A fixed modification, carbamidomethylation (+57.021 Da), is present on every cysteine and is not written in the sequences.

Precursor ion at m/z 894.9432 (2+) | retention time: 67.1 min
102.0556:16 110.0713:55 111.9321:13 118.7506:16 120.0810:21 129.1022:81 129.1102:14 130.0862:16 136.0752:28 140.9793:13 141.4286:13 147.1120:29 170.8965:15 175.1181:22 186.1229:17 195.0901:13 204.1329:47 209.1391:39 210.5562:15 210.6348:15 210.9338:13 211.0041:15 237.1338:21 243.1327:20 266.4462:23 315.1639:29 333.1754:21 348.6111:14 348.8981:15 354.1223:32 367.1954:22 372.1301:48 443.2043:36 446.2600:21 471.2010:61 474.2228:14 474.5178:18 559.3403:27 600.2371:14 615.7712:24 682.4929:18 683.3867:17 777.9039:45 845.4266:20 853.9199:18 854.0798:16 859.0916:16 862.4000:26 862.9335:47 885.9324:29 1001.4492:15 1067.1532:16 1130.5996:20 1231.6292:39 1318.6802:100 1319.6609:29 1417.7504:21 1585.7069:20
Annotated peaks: 147.11: y1; 204.13: y2; 333.18: y3; 446.26: y4; 559.34: y5; 1130.60: y12; 1318.68: y14; 1417.75: y15; 777.90: y16^2+; 372.13: b3; 471.20: b4; 615.77: b13^2+; 129.10: y1-H2O; 130.09: y1-NH3; 186.12: y2-H2O; 315.16: y3-H2O; 354.12: b3-H2O; 443.20: a4; 885.93: prec-H2O^2+; 209.14: internal HV-CO; 237.13: internal HV; 243.13: internal LE; 102.06: immonium E; 110.07: immonium H
Proposed peptide: M(ox)SHVSTGGGASLELLEGK
Estimated confidence: 99%
Elemental formula: C74H125N21O28S
Theoretical neutral mass: 1787.8724 Da
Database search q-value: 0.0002
Measured neutral mass: 1787.872 Da
Order not shown by the fragments: M1-S2, S5-T6, G7-E13

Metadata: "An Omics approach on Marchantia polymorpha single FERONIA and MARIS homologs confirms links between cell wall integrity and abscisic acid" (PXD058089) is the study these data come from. The specimen is from Marchantia polymorpha. The sample: run type: fraction series; material: thallus with rhizoids; pooled conditions: Tak-1, Tak-2, Mpfer-1, Mpmri-1; extract: strong cation exchange fractionation; fraction: SCX fraction 8. The protein sample was treated with trypsin for digestion. The fragmentation method was HCD, and the measurements were made on Q Exactive Plus.